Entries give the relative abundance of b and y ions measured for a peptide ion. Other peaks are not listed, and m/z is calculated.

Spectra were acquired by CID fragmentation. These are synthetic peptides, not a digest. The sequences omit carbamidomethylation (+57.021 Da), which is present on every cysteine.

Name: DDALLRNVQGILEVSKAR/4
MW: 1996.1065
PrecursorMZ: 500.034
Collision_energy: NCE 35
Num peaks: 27
175.119 10 y1
231.061 60 b2
302.098 100 b3
342.687 20 b6++
367.552 30 y10+++
399.709 20 b7++
400.575 40 y11+++
401.743 30 y7++
415.182 100 b4
438.589 30 y12+++
449.243 140 b8++
458.285 50 y8++
486.795 190 y9++
490.623 320 y13+++
513.272 50 b9++
528.266 999 b5
541.783 10 b10++
550.825 180 y10++
560.352 30 y5
566.012 400 y15+++
584.660 20 b16+++
589.691 270 y16+++
600.359 10 y11++
628.034 20 y17+++
657.380 50 y12++
684.367 20 b6
798.410 20 b7

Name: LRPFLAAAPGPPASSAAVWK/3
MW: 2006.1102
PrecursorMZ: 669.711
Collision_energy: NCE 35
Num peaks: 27
333.192 10 y2
385.240 50 b7++
420.758 220 b8++
432.261 20 y3
469.285 30 b9++
497.795 40 b10++
507.274 180 y10++
546.322 30 b11++
584.311 999 y12++
619.830 80 y13++
627.398 20 b5
630.367 30 b13++
655.349 20 y14++
661.367 70 y6
698.435 20 b6
748.399 20 y7
752.917 10 b16++
769.472 60 b7
788.436 10 b17++
837.970 50 b18++
840.509 420 b8
869.470 20 y18++
916.489 30 y9
994.583 50 b10
1013.541 80 y10
1070.563 30 y11
1167.616 100 y12

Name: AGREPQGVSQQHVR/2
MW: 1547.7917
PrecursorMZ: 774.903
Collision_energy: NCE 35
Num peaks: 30
274.187 62 y2
285.167 210 b3
398.209 12 b8++
411.246 99 y3
414.210 395 b4
505.754 12 b10++
511.262 37 b5
539.305 74 y4
568.302 148 y10++
569.784 25 b11++
632.823 12 y11++
638.313 259 b12++
639.321 160 b6
667.363 86 y5
687.847 284 b13++
696.342 148 b7
710.874 136 y12++
739.385 62 y13++
754.395 370 y6
795.411 173 b8
853.464 99 y7
882.443 49 b9
910.485 271 y8
1010.501 111 b10
1038.544 49 y9
1135.597 999 y10
1138.560 210 b11
1264.639 222 y11
1275.619 99 b12
1374.687 284 b13